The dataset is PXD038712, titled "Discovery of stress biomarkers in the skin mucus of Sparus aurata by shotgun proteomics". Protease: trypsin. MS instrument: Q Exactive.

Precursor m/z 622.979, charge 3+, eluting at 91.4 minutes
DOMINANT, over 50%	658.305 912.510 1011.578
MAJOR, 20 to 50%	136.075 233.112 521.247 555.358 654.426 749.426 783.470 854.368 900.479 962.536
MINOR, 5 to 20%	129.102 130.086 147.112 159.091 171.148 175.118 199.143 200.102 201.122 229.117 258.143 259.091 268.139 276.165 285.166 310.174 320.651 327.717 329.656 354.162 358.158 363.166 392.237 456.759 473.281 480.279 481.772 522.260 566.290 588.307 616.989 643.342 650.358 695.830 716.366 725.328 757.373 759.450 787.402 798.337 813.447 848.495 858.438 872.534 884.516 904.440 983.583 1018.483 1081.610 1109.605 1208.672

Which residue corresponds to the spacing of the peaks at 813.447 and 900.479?
Peak-to-peak difference 87.032; matches serine (S), residue mass 87.032.

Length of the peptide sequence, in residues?
Residue count: 16.

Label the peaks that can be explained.
ion	m/z
y(1) +K	147.112
y(2) +Y	310.174
y(4) +GL	480.279
y(5) +Y	643.342
y(7) +GL	813.447
y(8) +S	900.479
b(2) +QR	285.166
b(6)	725.328
b(6)^2+	363.166
b(7) +E	854.368
y(1)-H2O	129.102
y(1)-NH3	130.086
b(2)-NH3	268.139
b(6)-H2O^2+	354.162
imm. Y	136.075

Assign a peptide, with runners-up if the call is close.
QRPNNDELSGLYGLYK, 90%
Probable co-eluting peptide: APIRPDVVNFVHTNMR (3+, m/z 622.66): y(1) 175.118, y(4) 521.247, b(6) 650.358, y(5) 658.305, b(7) 749.426, y(6) 757.373, b(8) 848.495, y(7) 904.440, b(9) 962.536, y(8) 1018.483, b(10) 1109.605, b(11) 1208.672